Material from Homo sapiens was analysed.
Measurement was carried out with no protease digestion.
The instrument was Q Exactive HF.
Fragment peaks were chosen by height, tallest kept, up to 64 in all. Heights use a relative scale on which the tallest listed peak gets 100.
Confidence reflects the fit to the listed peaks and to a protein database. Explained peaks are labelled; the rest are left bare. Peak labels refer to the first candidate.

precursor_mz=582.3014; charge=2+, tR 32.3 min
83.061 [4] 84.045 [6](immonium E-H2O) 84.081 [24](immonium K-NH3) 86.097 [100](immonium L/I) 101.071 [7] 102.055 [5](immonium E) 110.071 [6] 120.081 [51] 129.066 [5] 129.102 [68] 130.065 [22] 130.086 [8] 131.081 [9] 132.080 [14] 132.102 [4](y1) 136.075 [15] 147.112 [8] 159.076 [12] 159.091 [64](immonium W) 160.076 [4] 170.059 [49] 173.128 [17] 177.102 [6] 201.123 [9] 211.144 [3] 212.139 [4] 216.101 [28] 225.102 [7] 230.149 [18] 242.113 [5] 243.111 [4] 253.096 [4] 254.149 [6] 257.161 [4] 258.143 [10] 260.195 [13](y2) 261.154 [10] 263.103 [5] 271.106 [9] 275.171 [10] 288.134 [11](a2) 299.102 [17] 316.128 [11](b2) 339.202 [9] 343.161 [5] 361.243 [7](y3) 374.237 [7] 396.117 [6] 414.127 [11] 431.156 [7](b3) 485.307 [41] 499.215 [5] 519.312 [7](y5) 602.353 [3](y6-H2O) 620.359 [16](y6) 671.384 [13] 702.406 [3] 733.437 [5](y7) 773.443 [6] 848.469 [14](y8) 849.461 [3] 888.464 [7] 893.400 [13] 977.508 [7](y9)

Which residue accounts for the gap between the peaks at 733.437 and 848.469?
It works out to 115.032, which fits aspartate (D) (residue mass 115.027).

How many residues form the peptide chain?
It has 10 residues.

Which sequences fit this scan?
WEDITGTTKL
Estimated confidence: 0.99